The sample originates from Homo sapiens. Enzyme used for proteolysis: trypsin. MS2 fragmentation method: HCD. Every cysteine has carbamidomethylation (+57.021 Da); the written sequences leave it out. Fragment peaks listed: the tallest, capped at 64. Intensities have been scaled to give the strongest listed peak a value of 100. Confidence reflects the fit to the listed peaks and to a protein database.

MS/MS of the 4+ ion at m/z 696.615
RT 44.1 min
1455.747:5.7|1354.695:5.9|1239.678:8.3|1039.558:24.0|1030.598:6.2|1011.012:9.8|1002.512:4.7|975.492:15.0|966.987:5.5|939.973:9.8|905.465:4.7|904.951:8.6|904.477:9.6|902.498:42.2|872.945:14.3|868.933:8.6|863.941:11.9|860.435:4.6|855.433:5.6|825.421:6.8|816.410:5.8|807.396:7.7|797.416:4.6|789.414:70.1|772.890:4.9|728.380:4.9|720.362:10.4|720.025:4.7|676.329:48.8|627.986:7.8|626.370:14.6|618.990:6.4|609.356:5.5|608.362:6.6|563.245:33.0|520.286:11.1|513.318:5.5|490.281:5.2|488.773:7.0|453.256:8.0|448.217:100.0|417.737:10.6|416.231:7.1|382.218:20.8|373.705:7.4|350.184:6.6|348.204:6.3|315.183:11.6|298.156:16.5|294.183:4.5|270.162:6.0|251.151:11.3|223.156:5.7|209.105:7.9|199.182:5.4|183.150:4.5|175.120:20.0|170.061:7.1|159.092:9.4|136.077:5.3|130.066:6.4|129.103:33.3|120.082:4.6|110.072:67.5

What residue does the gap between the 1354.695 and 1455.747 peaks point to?
The gap amounts to 101.052; the matching residue is threonine (T) at residue mass 101.048.

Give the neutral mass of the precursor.
2782.431 Da, calculated as (m/z − 1.00728) × 4.

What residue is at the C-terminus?
Arginine, R.

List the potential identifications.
{"KWTPLHAAAASGHTDSLHLLIDSGER": "almost certain, 99%"}

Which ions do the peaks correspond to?
175.120: y1 | 448.217: y4 | 563.245: y5 | 676.329: y6 | 789.414: y7 | 902.498: y8 | 1039.558: y9 | 520.286: y9 2+ | 1239.678: y11 | 1354.695: y12 | 1455.747: y13 | 728.380: y13 2+ | 825.421: y15 2+ | 868.933: y16 2+ | 939.973: y18 2+ | 975.492: y19 2+ | 1011.012: y20 2+ | 720.025: y21 3+ | 315.183: b2 | 416.231: b3 | 626.370: b5 | 382.218: b6 2+ | 417.737: b7 2+ | 453.256: b8 2+ | 488.773: b9 2+ | 772.890: b15 2+ | 816.410: b16 2+ | 872.945: b17 2+ | 627.986: b18 3+ | 966.987: y19-NH3 2+ | 298.156: b2-NH3 | 608.362: b5-H2O | 373.705: b6-NH3 2+ | 807.396: b16-H2O 2+ | 863.941: b17-H2O 2+ | 209.105: internal-HA | 223.156: internal-LH-CO | 251.151: internal-LH | 348.204: internal-PLH | 490.281: internal-PLHAA | 110.072: imm H | 159.092: imm W | 720.362: y21 3+ M+1